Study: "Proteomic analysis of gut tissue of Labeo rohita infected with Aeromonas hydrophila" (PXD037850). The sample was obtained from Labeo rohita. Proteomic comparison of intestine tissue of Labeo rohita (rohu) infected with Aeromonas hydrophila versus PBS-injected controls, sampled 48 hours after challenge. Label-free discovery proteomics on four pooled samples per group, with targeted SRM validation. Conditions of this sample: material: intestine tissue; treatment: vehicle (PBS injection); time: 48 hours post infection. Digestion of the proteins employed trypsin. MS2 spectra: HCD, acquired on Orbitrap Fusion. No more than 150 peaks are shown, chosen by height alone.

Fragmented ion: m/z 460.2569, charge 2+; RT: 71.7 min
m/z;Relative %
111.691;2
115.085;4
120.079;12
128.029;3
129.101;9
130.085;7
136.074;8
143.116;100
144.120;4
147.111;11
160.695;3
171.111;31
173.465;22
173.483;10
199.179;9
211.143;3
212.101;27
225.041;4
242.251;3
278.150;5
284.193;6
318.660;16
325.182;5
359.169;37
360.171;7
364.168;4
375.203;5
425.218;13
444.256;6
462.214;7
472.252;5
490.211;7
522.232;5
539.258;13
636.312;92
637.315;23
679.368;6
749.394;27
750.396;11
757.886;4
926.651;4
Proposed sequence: GILPNFMK [0.99]
Elemental formula: C43H70N10O10S | Explained intensity: 82% | Bonds covered: 6 of 7 | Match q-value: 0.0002
Assigned peaks:
147.111	y1 +K
278.150	y2 +M
425.218	y3 +F
539.258	y4 +N
636.312	y5 +P
318.660	y5++
749.394	y6 +L
375.203	y6++
171.111	b2 +GI
284.193	b3 +L
129.101	y1-H2O
130.085	y1-NH3
522.232	y4-NH3
143.116	a2
211.143	LP internal
212.101	PN internal
325.182	LPN internal
359.169	PNF internal
472.252	LPNF internal
120.079	Imm-F
144.120	a2 isotope
360.171	PNF internal isotope
637.315	y5 isotope
750.396	y6 isotope